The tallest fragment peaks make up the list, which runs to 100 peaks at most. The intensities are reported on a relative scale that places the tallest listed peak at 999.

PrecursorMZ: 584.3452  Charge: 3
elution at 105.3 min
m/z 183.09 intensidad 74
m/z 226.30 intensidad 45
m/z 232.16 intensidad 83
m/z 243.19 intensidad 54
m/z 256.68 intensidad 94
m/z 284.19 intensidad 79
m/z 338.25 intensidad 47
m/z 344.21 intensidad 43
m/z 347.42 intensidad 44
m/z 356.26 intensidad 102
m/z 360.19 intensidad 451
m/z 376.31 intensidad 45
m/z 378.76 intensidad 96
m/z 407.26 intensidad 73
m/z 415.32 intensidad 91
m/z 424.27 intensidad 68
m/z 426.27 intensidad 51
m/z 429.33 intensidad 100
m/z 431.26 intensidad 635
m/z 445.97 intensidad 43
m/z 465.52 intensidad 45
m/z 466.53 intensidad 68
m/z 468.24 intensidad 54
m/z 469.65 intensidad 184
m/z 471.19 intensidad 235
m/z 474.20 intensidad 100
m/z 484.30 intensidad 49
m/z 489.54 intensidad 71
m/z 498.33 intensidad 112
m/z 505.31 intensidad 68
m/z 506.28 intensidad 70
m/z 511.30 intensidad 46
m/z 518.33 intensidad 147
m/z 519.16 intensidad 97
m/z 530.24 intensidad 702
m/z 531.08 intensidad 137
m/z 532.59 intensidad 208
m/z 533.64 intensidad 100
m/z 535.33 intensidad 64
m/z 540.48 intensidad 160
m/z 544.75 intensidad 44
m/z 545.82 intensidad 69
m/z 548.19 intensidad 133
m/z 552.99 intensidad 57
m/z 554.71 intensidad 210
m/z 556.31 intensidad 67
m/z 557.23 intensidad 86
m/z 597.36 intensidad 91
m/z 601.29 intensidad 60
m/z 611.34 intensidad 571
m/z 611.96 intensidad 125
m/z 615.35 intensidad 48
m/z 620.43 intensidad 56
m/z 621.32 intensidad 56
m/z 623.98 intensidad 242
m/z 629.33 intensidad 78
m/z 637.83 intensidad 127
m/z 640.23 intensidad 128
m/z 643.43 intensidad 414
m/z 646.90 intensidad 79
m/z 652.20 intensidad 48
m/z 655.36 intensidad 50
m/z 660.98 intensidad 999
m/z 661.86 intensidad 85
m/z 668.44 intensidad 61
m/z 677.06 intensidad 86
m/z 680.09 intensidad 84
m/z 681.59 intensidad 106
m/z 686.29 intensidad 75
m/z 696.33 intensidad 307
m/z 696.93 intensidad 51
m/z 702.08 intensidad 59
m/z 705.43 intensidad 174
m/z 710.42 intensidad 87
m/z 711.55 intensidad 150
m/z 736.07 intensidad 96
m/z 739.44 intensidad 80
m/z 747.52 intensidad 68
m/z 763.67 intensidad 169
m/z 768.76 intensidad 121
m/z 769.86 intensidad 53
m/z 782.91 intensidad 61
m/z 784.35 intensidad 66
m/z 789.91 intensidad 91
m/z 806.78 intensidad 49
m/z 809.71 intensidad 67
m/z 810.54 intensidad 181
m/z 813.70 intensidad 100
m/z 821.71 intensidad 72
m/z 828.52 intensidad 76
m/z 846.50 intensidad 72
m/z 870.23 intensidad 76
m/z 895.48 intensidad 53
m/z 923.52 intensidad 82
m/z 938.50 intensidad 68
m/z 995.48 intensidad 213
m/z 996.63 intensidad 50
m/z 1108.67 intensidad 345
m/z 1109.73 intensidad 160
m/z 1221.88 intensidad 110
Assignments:
mz,ion
232.16,y2 +GR
360.19,y3 +Q
431.26,y4 +A
530.24,y5 +V
643.43,y6 +L
378.76,y7++ +L
407.26,y8++ +G
471.19,y9++ +Q
556.31,y11++ +AV
620.43,y12++ +Q
677.06,y13++ +L
711.55,b7
810.54,b8 +V
938.50,b9 +Q
469.65,b9++
995.48,b10 +G
498.33,b10++
1108.67,b11 +L
554.71,b11++
1221.88,b12 +L
611.34,b12++
660.98,b13++ +V
696.33,b14++ +A
739.44,y7-NH3
484.30,a5
531.08,y5 M+1
996.63,b10 M+1
1109.73,b11 M+1
Putative IDs:
1) [Formyl]-VLSALQAVQGLLVAQGR 65%
2) VLS[Formyl]ALQAVQGLLVAQGR 25%
Localization is not certain.
From protein: Angiotensinogen (AGT, P01019); Protein positions: 171-187; Protein's organism: Homo sapiens

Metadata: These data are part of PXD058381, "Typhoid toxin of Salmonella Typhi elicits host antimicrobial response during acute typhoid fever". The sample was prepared from Homo sapiens. Conditions of this sample: material: blood plasma, immunodepleted of 14 abundant proteins. Digestion: trypsin. The spectra come from LTQ Orbitrap Elite, and fragmentation was by CID. Fragments were measured at unit resolution, so match them within 0.5 m/z.